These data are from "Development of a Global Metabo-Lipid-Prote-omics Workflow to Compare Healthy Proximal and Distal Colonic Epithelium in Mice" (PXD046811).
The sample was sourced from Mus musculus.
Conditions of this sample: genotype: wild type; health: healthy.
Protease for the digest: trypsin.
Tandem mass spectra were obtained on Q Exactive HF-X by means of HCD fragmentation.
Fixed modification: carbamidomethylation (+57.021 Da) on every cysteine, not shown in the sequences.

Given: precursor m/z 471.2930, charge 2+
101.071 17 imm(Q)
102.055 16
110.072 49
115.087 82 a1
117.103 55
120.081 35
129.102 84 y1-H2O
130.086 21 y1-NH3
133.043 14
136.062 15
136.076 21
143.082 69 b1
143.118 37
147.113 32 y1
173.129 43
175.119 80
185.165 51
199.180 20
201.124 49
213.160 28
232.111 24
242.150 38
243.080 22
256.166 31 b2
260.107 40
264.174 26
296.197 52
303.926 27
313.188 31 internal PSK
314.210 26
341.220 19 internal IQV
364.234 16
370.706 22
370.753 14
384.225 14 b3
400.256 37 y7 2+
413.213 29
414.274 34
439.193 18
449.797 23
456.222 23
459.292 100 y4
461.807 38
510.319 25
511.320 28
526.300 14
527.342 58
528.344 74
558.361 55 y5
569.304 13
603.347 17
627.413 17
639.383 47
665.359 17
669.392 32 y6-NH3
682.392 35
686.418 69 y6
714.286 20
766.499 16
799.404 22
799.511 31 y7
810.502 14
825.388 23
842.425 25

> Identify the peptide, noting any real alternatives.
(carb)-VIQVPSKK
Certainty: good